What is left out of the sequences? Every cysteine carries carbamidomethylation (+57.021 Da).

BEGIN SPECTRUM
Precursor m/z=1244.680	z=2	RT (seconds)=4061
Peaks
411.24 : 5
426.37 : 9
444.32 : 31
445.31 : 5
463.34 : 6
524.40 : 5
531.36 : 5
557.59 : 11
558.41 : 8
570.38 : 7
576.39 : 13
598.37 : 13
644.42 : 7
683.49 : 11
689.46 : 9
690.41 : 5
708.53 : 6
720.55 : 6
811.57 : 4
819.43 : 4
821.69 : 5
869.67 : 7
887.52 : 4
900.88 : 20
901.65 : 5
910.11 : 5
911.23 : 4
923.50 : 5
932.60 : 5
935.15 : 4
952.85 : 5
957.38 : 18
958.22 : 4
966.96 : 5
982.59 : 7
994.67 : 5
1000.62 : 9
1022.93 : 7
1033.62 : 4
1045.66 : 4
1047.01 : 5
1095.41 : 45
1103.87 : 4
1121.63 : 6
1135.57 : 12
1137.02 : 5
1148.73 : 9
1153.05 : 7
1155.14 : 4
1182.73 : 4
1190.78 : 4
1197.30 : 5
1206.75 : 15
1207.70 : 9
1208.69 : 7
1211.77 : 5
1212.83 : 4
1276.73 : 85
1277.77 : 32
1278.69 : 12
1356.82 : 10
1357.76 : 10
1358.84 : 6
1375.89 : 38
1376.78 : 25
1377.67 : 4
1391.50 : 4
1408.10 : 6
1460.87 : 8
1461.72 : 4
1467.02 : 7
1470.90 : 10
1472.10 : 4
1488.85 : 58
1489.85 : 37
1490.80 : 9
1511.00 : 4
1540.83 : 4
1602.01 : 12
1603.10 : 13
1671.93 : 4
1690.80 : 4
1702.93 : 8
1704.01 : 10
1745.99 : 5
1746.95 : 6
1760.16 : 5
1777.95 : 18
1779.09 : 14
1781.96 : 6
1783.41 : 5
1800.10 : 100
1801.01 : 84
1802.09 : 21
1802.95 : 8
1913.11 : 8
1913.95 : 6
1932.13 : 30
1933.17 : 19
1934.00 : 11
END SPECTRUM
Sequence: IADFELPTIIVPEQTIEIPSIK, carrying a sodium ion in place of a proton (+21.982 Da) at an undetermined site
Confidence: 0.90
Precursor neutral mass: 2487.345 Da
Annotation:
y4-H2O+: 426.37
y4+: 444.32
y4+ isotope: 445.31
y5+: 557.59
b5+: 576.39
b6+: 689.46
b6+ isotope: 690.41
b8-H2O+: 869.67
b8+: 887.52
y16++: 900.88
y17++: 957.38
b9-H2O+: 982.59
b9+: 1000.62
y19++: 1095.41
y11+: 1276.73
y11+ isotope: 1277.77
y12+: 1375.89
y12+ isotope: 1376.78
b13+: 1460.87
b13+ isotope: 1461.72
y13-H2O+: 1470.90
y13-H2O+ isotope: 1472.10
y13+: 1488.85
y13+ isotope: 1489.85
y14+: 1602.01
y14+ isotope: 1603.10
b15-H2O+: 1671.93
y16+: 1800.10
y16+ isotope: 1801.01
y17+: 1913.11
y17+ isotope: 1913.95
b17+: 1932.13
b17+ isotope: 1933.17

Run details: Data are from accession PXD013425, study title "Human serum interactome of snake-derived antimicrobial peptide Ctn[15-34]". Species: Homo sapiens. Proteins were cut into peptides with trypsin. These are CID spectra acquired on LTQ Orbitrap Velos. Fragments were measured at unit resolution, so match them within 0.5 m/z.